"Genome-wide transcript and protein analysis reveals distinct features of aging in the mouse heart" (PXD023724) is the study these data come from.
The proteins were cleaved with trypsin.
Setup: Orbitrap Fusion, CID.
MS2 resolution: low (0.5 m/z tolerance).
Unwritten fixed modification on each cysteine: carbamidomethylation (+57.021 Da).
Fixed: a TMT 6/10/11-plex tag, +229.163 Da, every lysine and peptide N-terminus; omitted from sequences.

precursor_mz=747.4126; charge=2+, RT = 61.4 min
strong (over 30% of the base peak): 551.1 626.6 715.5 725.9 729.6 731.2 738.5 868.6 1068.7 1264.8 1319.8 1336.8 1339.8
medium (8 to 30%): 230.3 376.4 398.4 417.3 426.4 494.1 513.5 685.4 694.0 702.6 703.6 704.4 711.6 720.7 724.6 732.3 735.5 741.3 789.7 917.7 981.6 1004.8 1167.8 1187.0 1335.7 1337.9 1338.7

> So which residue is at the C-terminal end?
Arginine (R).

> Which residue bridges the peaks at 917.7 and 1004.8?
The separation is 87.1, consistent with serine (S) at residue mass 87.0.

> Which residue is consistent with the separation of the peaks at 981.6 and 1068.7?
The gap equals 87.1 and corresponds to serine (S), which has a residue mass of 87.0.

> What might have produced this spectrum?
PVSIYQSSIDR
Chance of being right: 0.99

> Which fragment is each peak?
398.4 -> a2; 426.4 -> b2; 513.5 -> b3; 626.6 -> b4; 738.5 -> prec-H2O++; 789.7 -> b5; 868.6 -> y7; 917.7 -> b6; 981.6 -> y8; 1004.8 -> b7; 1068.7 -> y9; 1167.8 -> y10; 1319.8 -> b10

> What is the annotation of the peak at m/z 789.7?
Ion: b5. m/z: 789.7. Corresponds to the first 5 residues (PVSIY), charge 1+.